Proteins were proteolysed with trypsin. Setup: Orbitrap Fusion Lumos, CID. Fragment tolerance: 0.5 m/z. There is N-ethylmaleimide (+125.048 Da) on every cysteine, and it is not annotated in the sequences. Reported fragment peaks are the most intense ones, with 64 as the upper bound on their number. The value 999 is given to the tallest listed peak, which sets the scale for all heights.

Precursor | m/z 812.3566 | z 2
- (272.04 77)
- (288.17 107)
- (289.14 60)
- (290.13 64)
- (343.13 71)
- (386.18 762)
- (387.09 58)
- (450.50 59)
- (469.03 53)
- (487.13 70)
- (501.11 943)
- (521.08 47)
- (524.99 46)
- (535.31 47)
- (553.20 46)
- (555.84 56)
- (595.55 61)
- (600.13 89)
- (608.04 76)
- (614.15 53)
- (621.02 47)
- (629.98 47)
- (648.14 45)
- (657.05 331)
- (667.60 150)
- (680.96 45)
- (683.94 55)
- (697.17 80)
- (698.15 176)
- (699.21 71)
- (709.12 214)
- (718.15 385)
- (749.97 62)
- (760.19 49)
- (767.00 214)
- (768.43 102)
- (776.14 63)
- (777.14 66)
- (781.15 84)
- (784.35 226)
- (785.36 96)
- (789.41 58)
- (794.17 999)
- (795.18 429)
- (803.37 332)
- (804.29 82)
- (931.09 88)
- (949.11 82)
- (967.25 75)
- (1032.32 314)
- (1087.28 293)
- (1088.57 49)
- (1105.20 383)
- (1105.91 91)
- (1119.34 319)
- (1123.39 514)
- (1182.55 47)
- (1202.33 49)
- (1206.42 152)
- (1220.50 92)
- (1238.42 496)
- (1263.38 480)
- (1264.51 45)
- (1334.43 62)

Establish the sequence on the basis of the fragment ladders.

A neutral mass of 1622.699 Da follows from the precursor at m/z 812.3566 with charge 2+.

Reading the y ions from the C-terminus, with water plus a proton (19.018) as the start:
y(n) 386.18: +367.16 = a gap that this step does not resolve
y(n) 501.11: +114.93 = D
y(n) 600.13: +99.02 = V
y(n) 657.05: +56.92 = G
y(n) 804.29: +147.24 = F
y(n) 1032.32: +228.03 = C(+125.05)
y(n) 1119.34: +87.02 = S
y(n) 1206.42: +87.08 = S
y(n) 1263.38: +56.96 = G
y(n) 1334.43: +71.05 = A
From the last y ion to the whole peptide (MH+): 289.28 = a gap that this step does not resolve

Reading from the N-terminal end, the b series starts at a proton (1.007):
b(n) 290.13: +289.12 = a gap that this step does not resolve
b(n) 967.25: +677.12 = a gap that this step does not resolve
b(n) 1123.39: +156.14 = a mass that would fit R, or G + V
b(n) 1238.42: +115.03 = D
From the last b ion up to MH+ less water: 367.28 = a gap that this step does not resolve

What the steps support is {289.12}AGSSCFGVD{367.16}; they leave the rest open.

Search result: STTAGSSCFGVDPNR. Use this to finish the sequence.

The gap of 289.12 is STT, calculated 289.127.
The gap of 367.16 is PNR, calculated 367.197.
Peptide mass: 1622.699 Da (calculated).

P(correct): 99%
Identified fragments:
b3	290.13
b4-18	343.13
y3	386.18
y3+i	387.09
b6-18	487.13
y4	501.11
y5	600.13
y6	657.05
y12^2	667.60
y13-18^2	709.12
y13^2	718.15
prec-18^2	803.37
y7	804.29
b9-18	949.11
b9	967.25
y8	1032.32
y9	1119.34
b11	1123.39
y10	1206.42
b12-18	1220.50
b12	1238.42
y11	1263.38
y11+i	1264.51
y12	1334.43